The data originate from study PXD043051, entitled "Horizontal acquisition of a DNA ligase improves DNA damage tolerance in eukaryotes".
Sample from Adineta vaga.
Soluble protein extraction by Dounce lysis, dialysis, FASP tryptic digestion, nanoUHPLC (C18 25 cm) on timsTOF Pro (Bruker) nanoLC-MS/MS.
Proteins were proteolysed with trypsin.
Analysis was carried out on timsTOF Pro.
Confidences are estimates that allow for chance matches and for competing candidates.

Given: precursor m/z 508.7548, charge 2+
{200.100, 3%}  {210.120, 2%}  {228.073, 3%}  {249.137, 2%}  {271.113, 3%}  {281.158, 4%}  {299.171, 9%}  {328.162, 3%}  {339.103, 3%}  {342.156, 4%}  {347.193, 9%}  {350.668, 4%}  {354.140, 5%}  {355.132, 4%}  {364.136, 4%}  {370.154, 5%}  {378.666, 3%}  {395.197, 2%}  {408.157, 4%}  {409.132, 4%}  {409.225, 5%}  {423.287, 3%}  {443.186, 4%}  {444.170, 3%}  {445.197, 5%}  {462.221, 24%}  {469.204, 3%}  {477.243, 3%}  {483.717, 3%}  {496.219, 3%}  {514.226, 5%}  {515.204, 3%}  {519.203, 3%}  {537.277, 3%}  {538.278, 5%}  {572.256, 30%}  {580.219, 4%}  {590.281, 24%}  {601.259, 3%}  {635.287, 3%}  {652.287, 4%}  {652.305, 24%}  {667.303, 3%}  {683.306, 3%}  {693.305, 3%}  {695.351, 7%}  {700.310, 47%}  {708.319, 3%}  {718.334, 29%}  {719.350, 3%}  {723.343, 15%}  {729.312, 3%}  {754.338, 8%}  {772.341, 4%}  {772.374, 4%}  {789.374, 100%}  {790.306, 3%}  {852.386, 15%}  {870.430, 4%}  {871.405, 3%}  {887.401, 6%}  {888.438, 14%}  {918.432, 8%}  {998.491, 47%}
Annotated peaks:
y3: 347.193
y4: 462.221
y5: 590.281
y6: 718.334
y7: 789.374
y7++: 395.197
y8: 888.438
b3: 299.171
y4-NH3: 445.197
y6-H2O++: 350.668
y7-NH3: 772.341
y8-H2O: 870.430
y8-NH3: 871.405
b2-H2O: 210.120
b3-H2O: 281.158
b4-H2O: 409.225
b5-H2O: 537.277
b6-H2O: 652.305
b7-H2O: 723.343
b8-H2O: 852.386
internal AQQ: 328.162
internal AQQD: 443.186
internal QDAE: 444.170
Peptide: QVAQQDAEK
Confidence: confident, 99%
Could also be: n/a
Mods: none
Precursor error: +1.6 ppm
Intensity explained: 53%
Bonds covered: 6 of 8
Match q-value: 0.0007
Precursor neutral mass: 1015.495 Da
Order taken from the database: A7-K9